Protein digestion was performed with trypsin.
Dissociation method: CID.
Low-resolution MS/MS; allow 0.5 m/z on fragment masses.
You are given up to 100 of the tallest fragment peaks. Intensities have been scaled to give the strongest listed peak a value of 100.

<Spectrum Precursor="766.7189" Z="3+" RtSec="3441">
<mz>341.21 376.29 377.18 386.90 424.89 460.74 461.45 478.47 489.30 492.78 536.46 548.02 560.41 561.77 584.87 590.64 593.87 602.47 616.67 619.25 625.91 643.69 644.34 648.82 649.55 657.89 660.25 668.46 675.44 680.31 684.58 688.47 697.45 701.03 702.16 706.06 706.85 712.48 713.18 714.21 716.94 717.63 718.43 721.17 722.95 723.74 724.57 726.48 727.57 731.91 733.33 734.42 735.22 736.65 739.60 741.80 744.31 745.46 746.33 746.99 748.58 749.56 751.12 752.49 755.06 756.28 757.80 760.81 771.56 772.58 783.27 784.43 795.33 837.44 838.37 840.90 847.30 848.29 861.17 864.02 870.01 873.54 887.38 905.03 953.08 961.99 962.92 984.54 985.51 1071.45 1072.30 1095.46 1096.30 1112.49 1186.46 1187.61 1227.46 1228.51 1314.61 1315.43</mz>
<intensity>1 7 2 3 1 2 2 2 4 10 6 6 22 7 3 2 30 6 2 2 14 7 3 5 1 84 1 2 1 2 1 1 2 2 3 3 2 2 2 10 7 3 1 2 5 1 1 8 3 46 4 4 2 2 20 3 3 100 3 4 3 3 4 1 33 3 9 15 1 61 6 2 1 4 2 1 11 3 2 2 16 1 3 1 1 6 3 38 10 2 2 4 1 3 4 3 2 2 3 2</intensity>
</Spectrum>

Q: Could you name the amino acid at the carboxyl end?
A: The residue is lysine (K).

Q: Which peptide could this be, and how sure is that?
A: (tmt)-M(ox)NGALDHSDQPDPDAIK(tmt) (near certain)

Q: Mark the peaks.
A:
  376.29 y1
  489.30 y2
  492.78 b7^2+ or y7^2+
  536.46 b8^2+
  560.41 y3
  593.87 b9^2+
  657.89 y10^2+ or b10^2+
  714.21 b5-H2O
  726.48 y11^2+
  755.06 b12-H2O^2+
  760.81 p-H2O^3+
  772.58 y5
  847.30 b6
  848.29 b6 M+1
  870.01 b14^2+
  887.38 y6
  984.54 y7 or b7
  1071.45 b8
  1072.30 b8 M+1
  1112.49 y8
  1186.46 b9
  1187.61 b9 M+1